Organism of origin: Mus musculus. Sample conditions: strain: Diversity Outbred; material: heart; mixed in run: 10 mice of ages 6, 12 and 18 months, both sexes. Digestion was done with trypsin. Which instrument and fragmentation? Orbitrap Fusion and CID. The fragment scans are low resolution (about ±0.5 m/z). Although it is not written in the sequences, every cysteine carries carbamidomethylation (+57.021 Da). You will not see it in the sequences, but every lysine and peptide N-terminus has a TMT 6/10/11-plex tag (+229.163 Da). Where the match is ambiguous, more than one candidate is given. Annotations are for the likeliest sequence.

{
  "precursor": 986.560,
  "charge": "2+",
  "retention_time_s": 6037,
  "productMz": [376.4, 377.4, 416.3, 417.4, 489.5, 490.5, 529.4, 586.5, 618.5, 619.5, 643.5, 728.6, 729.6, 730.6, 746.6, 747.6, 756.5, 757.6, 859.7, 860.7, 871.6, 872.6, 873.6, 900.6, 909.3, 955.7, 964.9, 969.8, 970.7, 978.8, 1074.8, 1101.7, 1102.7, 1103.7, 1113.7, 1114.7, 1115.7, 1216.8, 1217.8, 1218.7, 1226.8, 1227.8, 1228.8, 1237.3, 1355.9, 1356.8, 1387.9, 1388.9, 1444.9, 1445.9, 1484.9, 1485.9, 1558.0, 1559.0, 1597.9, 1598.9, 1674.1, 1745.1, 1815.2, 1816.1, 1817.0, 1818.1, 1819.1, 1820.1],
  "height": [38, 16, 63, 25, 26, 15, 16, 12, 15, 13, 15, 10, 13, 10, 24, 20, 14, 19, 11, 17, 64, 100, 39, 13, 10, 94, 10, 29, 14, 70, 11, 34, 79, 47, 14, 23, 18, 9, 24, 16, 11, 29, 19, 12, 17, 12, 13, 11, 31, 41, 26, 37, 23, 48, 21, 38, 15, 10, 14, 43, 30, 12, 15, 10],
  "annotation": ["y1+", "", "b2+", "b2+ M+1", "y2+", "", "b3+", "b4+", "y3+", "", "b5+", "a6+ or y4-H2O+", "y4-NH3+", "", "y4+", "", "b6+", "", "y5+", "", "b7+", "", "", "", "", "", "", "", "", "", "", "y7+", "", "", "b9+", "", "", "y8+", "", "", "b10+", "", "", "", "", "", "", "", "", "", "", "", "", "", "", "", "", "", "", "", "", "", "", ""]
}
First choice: ADIGGLDNQIQEIK
Probability: 0.99
Modifications: only the fixed ones; Chemical formula: C80[13C]8H148N20[15N]2O28; Matched intensity: 25%; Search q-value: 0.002; Protein match: 26S proteasome regulatory subunit 4 (Psmc1, P62192); Protein positions: 185-198; Taxon: Mus musculus; Observed mass: 1971.105 Da; Peptide ends: one end was not made by the enzyme; Residues the ladder does not order: A1-D2, N8-Q9